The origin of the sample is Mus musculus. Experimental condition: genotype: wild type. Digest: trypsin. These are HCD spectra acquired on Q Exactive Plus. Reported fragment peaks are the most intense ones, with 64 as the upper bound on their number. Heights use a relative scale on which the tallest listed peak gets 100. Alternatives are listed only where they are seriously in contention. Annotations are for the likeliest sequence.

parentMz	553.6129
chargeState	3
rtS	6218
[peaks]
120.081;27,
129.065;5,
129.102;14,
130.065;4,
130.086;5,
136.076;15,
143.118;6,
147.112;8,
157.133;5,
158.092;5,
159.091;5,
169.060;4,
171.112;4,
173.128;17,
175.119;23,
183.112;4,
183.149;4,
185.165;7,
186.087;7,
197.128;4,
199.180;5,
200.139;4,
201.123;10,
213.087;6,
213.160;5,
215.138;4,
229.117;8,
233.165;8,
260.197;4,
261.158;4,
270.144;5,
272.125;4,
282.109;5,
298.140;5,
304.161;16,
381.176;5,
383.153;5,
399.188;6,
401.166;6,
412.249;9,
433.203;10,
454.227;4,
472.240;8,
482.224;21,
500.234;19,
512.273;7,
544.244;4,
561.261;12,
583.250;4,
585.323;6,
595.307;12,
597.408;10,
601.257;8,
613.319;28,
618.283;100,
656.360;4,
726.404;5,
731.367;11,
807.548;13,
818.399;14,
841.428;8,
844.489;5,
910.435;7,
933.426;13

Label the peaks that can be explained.
175.119 → y1 +R
304.161 → y2 +E
433.203 → y3 +E
561.261 → y4 +Q
618.283 → y5 +G
731.367 → y6 +L
818.399 → y7 +S
933.426 → y8 +D
401.166 → b4
500.234 → b5 +V
613.319 → b6 +I
726.404 → b7 +I
841.428 → b8 +D
158.092 → y1-NH3
601.257 → y5-NH3
383.153 → b4-H2O
482.224 → b5-H2O
595.307 → b6-H2O
171.112 → a2
472.240 → a5
585.323 → a6
173.128 → internal-SL-CO
183.112 → internal-SL-H2O
185.165 → internal-VI-CO
186.087 → internal-GQ
201.123 → internal-SL
213.087 → internal-PD
213.160 → internal-VI
229.117 → internal-ID
399.188 → internal-PDSV
512.273 → internal-PDSVI

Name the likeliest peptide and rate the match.
TPDSVIIDSLGQEER
Probability correct: 99%

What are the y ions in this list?
y1, y2, y3, y4, y5, y6, y7 and y8.

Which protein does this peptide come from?
Phospholipid-transporting ATPase IA (Atp8a1, P70704), residues 526 to 540.

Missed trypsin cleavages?
Count: 0.

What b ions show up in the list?
b4, b5, b6, b7 and b8.